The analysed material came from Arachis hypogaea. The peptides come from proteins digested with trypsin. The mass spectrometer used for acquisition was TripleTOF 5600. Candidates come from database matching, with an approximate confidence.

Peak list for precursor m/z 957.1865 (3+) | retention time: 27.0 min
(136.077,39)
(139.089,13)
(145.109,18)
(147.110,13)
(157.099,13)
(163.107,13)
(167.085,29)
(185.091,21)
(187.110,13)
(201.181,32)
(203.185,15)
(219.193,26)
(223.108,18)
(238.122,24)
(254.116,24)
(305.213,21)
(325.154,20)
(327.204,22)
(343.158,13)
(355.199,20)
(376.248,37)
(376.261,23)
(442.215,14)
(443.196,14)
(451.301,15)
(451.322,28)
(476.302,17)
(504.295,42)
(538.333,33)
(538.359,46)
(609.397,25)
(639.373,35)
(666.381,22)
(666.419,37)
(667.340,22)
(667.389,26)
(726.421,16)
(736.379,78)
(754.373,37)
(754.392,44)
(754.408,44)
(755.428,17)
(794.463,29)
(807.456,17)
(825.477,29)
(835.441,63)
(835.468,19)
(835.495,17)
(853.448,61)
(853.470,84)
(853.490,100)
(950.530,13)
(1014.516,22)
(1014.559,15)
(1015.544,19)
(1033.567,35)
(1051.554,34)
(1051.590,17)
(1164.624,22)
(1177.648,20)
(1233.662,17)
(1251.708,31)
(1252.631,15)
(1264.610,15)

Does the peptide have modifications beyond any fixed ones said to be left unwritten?
Yes, it is modified: an iTRAQ 8-plex tag on the N-terminus and an iTRAQ 8-plex tag on K22.

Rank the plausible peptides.
1) [iTRAQ8plex]-AQYSVPTISPSAVSYGYQGASK[iTRAQ8plex] - 99%

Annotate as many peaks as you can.
136.077 (Y immonium), 305.213 (whole tag), 355.199 (int. PSAV), 376.248 (b1), 451.322 (y1), 538.359 (y2), 609.397 (y3), 639.373 (a3), 666.419 (y4), 667.389 (b3), 736.379 (b4-H2O), 754.408 (b4), 794.463 (y5), 835.468 (b5-H2O), 853.448 (y14²⁺), 853.470 (b5), 950.530 (b6), 1014.559 (y7), 1033.567 (b7-H2O), 1051.590 (b7), 1177.648 (y8), 1233.662 (b9-H2O), 1251.708 (b9)

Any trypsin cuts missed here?
No site was missed.

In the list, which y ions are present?
y1, y2, y3, y4, y5, y7, y8 and y14.